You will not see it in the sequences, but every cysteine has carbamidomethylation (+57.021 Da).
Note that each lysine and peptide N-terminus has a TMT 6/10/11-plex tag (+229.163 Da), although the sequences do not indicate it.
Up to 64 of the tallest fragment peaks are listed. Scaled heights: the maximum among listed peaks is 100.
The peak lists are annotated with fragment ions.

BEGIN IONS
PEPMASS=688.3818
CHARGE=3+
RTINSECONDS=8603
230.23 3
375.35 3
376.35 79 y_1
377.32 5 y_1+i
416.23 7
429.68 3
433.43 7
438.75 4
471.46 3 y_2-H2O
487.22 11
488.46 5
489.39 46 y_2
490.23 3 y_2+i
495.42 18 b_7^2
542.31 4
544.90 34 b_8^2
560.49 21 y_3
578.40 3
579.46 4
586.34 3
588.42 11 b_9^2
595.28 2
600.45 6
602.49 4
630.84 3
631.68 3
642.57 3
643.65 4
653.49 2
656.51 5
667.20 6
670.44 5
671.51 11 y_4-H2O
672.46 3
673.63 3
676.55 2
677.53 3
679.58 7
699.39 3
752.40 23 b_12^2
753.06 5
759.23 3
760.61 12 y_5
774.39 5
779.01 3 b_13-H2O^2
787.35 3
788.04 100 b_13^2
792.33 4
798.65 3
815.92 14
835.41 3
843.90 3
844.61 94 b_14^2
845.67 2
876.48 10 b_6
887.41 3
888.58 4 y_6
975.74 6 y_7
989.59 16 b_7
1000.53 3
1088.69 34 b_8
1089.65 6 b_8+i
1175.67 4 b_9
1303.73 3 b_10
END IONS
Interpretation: ETEESALVSQAEALK
Probability correct: 99%
Runners-up: n/a
Backbone bonds with an ion: 8 of 14
From protein: Ecto-NOX disulfide-thiol exchanger 2 (ENOX2, Q16206)
Residues the ladder does not order: E1-A6, A11-E12

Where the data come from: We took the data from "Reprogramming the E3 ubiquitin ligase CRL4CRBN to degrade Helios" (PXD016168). Taxon: Homo sapiens. The sample: run type: fraction series; strain: Jurkat; material: cells; health: T-cell acute lymphoblastic leukemia cell line; time: 4 hours; tmt channels: vehicle (DMSO) x3, ALV1 1 µM, ALV2 1 µM; fraction: 20. The proteins were cleaved with trypsin. Tandem mass spectra were obtained on Orbitrap Fusion Lumos by means of CID fragmentation. The fragment scans are low resolution (about ±0.5 m/z).